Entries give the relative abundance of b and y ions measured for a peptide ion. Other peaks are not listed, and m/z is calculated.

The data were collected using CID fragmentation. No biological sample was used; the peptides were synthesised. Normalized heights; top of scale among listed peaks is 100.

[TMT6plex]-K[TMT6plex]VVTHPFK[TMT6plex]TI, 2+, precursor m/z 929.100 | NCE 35
    560.866 <3> "b6(2+)"
    586.355 <7> "y8(2+)"
    587.428 <31> "b1"
    590.407 <9> "y3"
    634.400 <3> "b7(2+)"
    635.890 <2> "y9(2+)"
    686.497 <22> "b2"
    737.476 <8> "y4"
    785.565 <26> "b3"
    813.029 <70> "b8(2+)"
    834.529 <100> "y5"
    863.553 <27> "b9(2+)"
    886.613 <23> "b4"
    971.588 <13> "y6"
    1023.672 <51> "b5"
    1072.635 <18> "y7"
    1171.704 <15> "y8"
    1267.793 <8> "b7"
    1270.772 <20> "y9"

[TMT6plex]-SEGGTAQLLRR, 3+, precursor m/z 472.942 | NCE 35
    222.656 <2> "y3(2+)"
    317.202 <7> "b1"
    378.746 <7> "y6(2+)"
    429.269 <6> "y7(2+)"
    444.304 <22> "y3"
    446.245 <35> "b2"
    457.780 <1> "y8(2+)"
    486.291 <42> "y9(2+)"
    503.266 <21> "b3"
    550.812 <16> "y10(2+)"
    557.388 <21> "y4"
    560.288 <52> "b4"
    621.854 <100> "b10(2+)"
    661.335 <71> "b5"
    685.447 <7> "y5"
    732.373 <38> "b6"
    756.484 <2> "y6"
    860.431 <33> "b7"
    973.515 <9> "b8"
    1086.599 <7> "b9"

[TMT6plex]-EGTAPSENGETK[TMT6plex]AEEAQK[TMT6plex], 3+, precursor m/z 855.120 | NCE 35
    359.213 <12> "b1"
    376.276 <14> "y1"
    416.234 <6> "b2"
    417.232 <1> "y5(2+)"
    504.334 <10> "y2"
    517.282 <24> "b3"
    575.371 <28> "y3"
    588.319 <36> "b4"
    631.379 <13> "y7(2+)"
    681.903 <47> "y8(2+)"
    685.372 <2> "b5"
    704.414 <23> "y4"
    746.425 <2> "y9(2+)"
    772.404 <3> "b6"
    774.935 <17> "y10(2+)"
    830.433 <29> "b12(2+)"
    831.957 <23> "y11(2+)"
    833.457 <16> "y5"
    865.952 <10> "b13(2+)"
    901.446 <16> "b7"
    904.494 <19> "y6"
    930.473 <25> "b14(2+)"
    939.994 <4> "y13(2+)"
    988.520 <100> "y14(2+)"
    994.994 <40> "b15(2+)"
    1015.489 <10> "b8"
    1024.039 <29> "y15(2+)"
    1030.513 <16> "b16(2+)"
    1072.511 <6> "b9"
    1074.563 <9> "y16(2+)"
    1094.542 <35> "b17(2+)"
    1103.074 <56> "y17(2+)"
    1201.553 <16> "b10"
    1261.752 <3> "y7"
    1302.601 <3> "b11"
    1362.799 <3> "y8"